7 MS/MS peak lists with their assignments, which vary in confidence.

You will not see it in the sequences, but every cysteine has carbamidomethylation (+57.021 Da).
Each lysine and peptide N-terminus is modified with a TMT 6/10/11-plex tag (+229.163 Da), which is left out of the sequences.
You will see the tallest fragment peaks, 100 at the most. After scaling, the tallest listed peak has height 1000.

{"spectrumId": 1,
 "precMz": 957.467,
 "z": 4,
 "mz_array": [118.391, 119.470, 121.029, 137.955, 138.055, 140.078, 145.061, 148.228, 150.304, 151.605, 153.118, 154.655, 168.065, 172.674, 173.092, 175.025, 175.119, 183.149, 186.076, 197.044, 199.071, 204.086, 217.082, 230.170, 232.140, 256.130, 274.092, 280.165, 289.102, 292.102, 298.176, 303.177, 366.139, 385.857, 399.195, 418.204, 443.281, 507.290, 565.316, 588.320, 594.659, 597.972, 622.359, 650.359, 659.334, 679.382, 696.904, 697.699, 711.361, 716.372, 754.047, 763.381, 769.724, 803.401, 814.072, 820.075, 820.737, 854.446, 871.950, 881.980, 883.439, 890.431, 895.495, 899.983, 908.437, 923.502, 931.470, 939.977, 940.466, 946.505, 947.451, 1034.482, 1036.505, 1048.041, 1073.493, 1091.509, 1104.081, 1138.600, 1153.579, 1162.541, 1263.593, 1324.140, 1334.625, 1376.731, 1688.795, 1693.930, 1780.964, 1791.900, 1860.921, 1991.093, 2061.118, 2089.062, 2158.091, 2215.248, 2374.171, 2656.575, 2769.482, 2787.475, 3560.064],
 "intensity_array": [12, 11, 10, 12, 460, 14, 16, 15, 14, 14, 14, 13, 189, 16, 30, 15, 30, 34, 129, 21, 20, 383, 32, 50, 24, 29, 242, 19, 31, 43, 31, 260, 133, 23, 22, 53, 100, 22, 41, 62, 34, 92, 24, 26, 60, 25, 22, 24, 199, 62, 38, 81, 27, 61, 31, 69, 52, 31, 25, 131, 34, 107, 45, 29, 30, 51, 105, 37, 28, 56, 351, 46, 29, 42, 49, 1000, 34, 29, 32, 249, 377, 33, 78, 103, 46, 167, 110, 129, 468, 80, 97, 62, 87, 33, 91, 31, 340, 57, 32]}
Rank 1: TSSHS(+79.97)PIKNTAESPISESTATAGSGSSANLDAGR [70%]; T(+79.97)SSHSPIKNTAESPISESTATAGSGSSANLDAGR [15%]; TSS(+79.97)HSPIKNTAESPISESTATAGSGSSANLDAGR [5%]
The peaks do not settle the modification site.
Organism: Homo sapiens
Peaks accounted for, taking the likeliest candidate:
* 175.119 = y1+
* 232.140 = y2+
* 303.177 = y3+
* 418.204 = y4+
* 716.372 = y7+
* 803.401 = y8+
* 890.431 = y9+
* 947.451 = y10+
* 1034.482 = y11+
* 1091.509 = y12+
* 1162.541 = y13+
* 1263.593 = y14+
* 1334.625 = y15+
* 1376.731 = b8+
* 1791.900 = b12+
* 597.972 = b12+++
* 939.977 = b13++
* 659.334 = b14+++
* 2089.062 = b15+
* 1073.493 = y12-H2O+
* 711.361 = b5-H3PO4+
* 696.904 = b9-H3PO4++
* 1693.930 = b12-H3PO4+
* 1780.964 = b13-H3PO4+
* 1860.921 = b13-H2O+
* 1991.093 = b15-H3PO4+
* 2158.091 = b16-H2O+
* 1104.081 = b17-H3PO4++
* 2374.171 = b18-H2O+
* 1324.140 = b21-H2O++
* 145.061 = int GS
* 173.092 = int TA
* 199.071 = int ES-H2O
* 217.082 = int ES
* 280.165 = int SPI-H2O
* 298.176 = int SPI
* 230.170 = tag ion

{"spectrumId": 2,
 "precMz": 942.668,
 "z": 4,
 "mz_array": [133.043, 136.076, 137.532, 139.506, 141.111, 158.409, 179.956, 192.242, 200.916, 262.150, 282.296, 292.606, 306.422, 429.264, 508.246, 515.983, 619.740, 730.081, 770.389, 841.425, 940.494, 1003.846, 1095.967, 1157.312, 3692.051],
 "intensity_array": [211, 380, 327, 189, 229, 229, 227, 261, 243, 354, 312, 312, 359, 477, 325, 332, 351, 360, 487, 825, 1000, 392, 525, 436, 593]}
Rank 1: AGAPDEAVCGENVSQIYCALLGCMDDYTTDSR [60%]; none of these [40%]
Peaks accounted for:
* 262.150 = y2+
* 429.264 = b3+
* 770.389 = b6+
* 841.425 = b7+
* 940.494 = b8+
* 133.043 = imm C(cam)
* 136.076 = imm Y

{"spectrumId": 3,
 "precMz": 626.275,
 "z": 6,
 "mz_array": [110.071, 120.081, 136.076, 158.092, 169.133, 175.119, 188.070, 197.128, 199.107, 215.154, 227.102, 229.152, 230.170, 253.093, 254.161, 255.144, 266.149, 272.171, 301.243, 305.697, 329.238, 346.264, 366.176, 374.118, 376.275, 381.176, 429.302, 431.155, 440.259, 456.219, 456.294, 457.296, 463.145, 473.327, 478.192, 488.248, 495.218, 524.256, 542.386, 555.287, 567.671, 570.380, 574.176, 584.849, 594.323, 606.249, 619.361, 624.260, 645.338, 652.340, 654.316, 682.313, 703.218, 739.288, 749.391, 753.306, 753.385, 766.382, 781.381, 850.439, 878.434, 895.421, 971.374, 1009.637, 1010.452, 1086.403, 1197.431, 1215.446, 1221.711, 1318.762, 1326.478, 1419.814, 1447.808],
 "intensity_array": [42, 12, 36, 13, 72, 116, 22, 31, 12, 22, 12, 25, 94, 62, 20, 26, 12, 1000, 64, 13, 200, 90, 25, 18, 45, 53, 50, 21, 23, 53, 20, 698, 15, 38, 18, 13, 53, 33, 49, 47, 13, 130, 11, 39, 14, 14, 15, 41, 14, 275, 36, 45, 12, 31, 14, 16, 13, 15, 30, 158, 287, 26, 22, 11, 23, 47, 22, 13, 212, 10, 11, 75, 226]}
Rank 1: VQIPVSRPDPEPVSDNEEDS(+79.97)Y(+79.97)DEEIHDPR [30%]; VQIPVSRPDPEPVS(+79.97)DNEEDSY(+79.97)DEEIHDPR [30%]; VQIPVSRPDPEPVS(+79.97)DNEEDS(+79.97)YDEEIHDPR [30%]
The peaks do not settle the modification site.
Organism: Homo sapiens
Peaks accounted for, taking the likeliest candidate:
* 175.119 = y1+
* 272.171 = y2+
* 524.256 = y4+
* 766.382 = y6+
* 895.421 = y7+
* 1010.452 = y8+
* 329.238 = b1+
* 457.296 = b2+
* 570.380 = b3+
* 1009.637 = b7+
* 1221.711 = b9+
* 1318.762 = b10+
* 1447.808 = b11+
* 158.092 = y1-NH3+
* 254.161 = y2-H2O+
* 255.144 = y2-NH3+
* 301.243 = a1+
* 429.302 = a2+
* 542.386 = a3+
* 1419.814 = a11+
* 169.133 = int PV-CO
* 197.128 = int PV
* 199.107 = int PE-CO
* 227.102 = int PE
* 253.093 = int HD
* 366.176 = int IHD
* 374.118 = int EED
* 440.259 = int PVSR
* 456.219 = int SRPD
* 495.218 = int EIHD
* 652.340 = int PVSRPD
* 110.071 = imm H
* 136.076 = imm Y
* 230.170 = tag ion

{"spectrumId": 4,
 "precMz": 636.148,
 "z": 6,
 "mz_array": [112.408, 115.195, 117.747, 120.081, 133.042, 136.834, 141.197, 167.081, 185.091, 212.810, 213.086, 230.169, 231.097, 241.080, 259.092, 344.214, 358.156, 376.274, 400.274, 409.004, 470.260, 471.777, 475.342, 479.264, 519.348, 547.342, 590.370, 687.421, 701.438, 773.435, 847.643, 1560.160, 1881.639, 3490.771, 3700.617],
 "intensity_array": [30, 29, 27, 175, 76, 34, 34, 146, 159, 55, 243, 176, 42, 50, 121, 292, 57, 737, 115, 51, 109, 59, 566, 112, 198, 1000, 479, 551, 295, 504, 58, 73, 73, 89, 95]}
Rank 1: IGFPETTEEELEEIASENSDCIFPSAPDVK [90%]
PTMs: only the fixed ones
Formula: C161[13C]8H261N35[15N]2O60S
Organism: Homo sapiens
Peaks accounted for:
* 376.274 = y1+
* 475.342 = y2+
* 590.370 = y3+
* 687.421 = y4+
* 344.214 = y4++
* 471.777 = y7++
* 400.274 = b2+
* 547.342 = b3+
* 773.435 = b5+
* 519.348 = a3+
* 167.081 = int PS-H2O
* 185.091 = int PS
* 213.086 = int PD
* 231.097 = int ET
* 241.080 = int EE-H2O
* 259.092 = int EE
* 120.081 = imm F
* 133.042 = imm C(cam)
* 230.169 = tag ion

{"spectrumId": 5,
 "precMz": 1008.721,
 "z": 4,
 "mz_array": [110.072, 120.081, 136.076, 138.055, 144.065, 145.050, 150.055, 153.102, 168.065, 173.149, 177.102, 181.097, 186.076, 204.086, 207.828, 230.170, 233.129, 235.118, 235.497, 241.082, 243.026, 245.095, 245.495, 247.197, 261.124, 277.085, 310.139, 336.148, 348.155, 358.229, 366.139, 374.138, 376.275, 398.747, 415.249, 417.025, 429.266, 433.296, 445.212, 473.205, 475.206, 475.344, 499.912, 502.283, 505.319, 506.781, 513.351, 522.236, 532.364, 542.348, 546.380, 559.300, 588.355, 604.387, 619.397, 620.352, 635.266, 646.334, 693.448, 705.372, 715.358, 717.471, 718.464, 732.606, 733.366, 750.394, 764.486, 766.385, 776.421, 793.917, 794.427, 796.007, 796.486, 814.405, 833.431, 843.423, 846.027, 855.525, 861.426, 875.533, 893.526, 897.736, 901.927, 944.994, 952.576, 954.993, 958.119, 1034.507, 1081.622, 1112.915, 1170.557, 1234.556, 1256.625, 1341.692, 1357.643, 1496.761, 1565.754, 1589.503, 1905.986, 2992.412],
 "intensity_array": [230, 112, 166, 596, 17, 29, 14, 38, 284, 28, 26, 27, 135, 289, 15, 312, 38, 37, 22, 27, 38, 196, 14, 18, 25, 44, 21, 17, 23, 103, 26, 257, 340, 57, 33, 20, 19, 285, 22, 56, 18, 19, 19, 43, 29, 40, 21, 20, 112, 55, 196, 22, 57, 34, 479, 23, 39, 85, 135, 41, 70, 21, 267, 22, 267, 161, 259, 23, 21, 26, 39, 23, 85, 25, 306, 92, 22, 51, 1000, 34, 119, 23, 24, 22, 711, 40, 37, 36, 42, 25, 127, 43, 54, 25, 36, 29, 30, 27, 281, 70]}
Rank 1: QGSGSSQPM(+15.99)EVQEGYGFGSGDDPYSSAEPHVSGVK [99%]
PTMs: oxidation on M9
Formula: C166[13C]8H261N43[15N]2O63S
Organism: Homo sapiens
Peaks accounted for:
* 376.275 = y1+
* 475.344 = y2+
* 532.364 = y3+
* 619.397 = y4+
* 718.464 = y5+
* 855.525 = y6+
* 952.576 = y7+
* 1081.622 = y8+
* 620.352 = y10++
* 793.917 = y13++
* 358.229 = b1+
* 415.249 = b2+
* 502.283 = b3+
* 559.300 = b4+
* 646.334 = b5+
* 733.366 = b6+
* 861.426 = b7+
* 1234.556 = b10+
* 715.358 = b6-H2O+
* 1170.557 = b10-CH4SO+
* 705.372 = a6+
* 833.431 = a7+
* 233.129 = int PY-CO
* 235.118 = int PH
* 245.095 = int PM(+15.99)
* 261.124 = int PY
* 277.085 = int M(+15.99)E
* 348.155 = int PYS
* 374.138 = int PM(+15.99)E
* 473.205 = int PM(+15.99)EV
* 635.266 = int PYSSAE
* 110.072 = imm H
* 120.081 = imm F
* 136.076 = imm Y
* 230.170 = tag ion

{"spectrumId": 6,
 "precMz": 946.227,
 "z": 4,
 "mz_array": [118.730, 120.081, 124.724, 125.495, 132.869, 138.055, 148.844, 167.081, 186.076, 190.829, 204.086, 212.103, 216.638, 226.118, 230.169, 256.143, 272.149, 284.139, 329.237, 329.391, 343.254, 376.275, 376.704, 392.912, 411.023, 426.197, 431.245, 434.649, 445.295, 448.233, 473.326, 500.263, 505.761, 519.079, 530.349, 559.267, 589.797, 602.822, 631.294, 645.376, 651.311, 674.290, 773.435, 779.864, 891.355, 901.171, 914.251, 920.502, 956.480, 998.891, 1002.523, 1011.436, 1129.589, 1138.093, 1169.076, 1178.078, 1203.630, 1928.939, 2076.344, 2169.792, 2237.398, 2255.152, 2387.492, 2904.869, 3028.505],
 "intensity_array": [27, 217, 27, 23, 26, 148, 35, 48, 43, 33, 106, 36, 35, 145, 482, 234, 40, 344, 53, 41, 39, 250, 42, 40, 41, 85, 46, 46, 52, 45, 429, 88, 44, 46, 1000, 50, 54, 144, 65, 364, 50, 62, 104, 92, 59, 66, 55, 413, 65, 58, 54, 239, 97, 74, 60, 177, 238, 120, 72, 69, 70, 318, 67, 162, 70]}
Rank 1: SNS(+79.97)GLGGEVSGVMSKPNVDPQPWFQDGPK [85%]; none of these [15%]
PTMs: phosphorylation on S3
Formula: C155[13C]12H261N39[15N]3O53PS
Organism: Homo sapiens
Peaks accounted for:
* 376.275 = y1+
* 473.326 = y2+
* 530.349 = y3+
* 645.376 = y4+
* 773.435 = y5+
* 920.502 = y6+
* 1203.630 = y8+
* 431.245 = b2+
* 1011.436 = b8+
* 1928.939 = b15+
* 500.263 = b3-H3PO4+
* 212.103 = int PN
* 226.118 = int PQ
* 256.143 = int PW-CO
* 284.139 = int PW
* 426.197 = int PNVD
* 445.295 = int SK
* 559.267 = int QPWF
* 651.311 = int PNVDPQ
* 674.290 = int PWFQD
* 120.081 = imm F
* 230.169 = tag ion

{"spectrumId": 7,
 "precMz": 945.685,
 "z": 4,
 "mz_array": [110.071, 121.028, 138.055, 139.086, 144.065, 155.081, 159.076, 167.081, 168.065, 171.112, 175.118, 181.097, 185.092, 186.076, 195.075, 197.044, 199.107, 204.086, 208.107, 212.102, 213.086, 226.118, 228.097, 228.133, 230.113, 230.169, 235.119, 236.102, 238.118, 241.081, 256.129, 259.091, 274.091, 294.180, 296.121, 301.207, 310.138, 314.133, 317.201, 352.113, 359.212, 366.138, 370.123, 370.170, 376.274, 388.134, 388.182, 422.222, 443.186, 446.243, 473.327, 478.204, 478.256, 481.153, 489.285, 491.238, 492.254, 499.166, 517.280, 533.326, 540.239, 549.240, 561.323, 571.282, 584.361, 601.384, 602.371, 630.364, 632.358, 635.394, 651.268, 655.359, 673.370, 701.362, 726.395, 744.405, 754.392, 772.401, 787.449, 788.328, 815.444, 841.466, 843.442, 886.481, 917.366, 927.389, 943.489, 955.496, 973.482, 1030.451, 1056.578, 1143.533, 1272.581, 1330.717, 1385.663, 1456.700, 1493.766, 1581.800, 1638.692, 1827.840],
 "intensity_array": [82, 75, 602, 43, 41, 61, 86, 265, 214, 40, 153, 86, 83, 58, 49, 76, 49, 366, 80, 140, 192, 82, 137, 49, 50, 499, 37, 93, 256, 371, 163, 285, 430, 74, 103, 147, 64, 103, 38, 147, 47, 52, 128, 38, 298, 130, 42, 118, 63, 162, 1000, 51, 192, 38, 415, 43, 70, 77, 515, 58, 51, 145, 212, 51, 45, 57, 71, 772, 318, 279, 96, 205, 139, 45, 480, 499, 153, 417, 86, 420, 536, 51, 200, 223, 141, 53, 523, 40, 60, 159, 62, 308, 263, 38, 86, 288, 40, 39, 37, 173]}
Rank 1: APYAPGT(+79.97)LPDS(+79.97)PPDSGSEAYSPQQVNEPHLLR [25%]; HGAVCHT(+79.97)GAPDATLHTVHPDSVSSSYSSRSHGR [10%]; APYAPGT(+79.97)LPDSPPDSGSEAY(+79.97)SPQQVNEPHLLR [10%]; APYAPGT(+79.97)LPDSPPDSGSEAYS(+79.97)PQQVNEPHLLR [5%]; none of these [50%]
Peaks accounted for, taking the likeliest candidate:
* 175.118 = y1+
* 635.394 = y5+
* 1330.717 = y11+
* 301.207 = b1+
* 561.323 = b3+
* 632.358 = b4+
* 533.326 = a3+
* 110.071 = imm H
* 230.169 = tag ion

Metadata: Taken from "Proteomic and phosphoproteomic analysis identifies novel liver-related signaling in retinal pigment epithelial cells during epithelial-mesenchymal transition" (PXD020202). The material is from Homo sapiens. Urea lysis, reduction/alkylation, trypsin digestion, TMT 10-plex labelling, high-pH reversed-phase fractionation (24 global, 12 Fe3+-IMAC phospho fractions), nano C18 LC on Q Exactive, data-dependent HCD top 12. Digested with trypsin. Measured on Q Exactive. These are deconvoluted peaks, so an ion of higher charge, the precursor included, can appear at its 1+ m/z.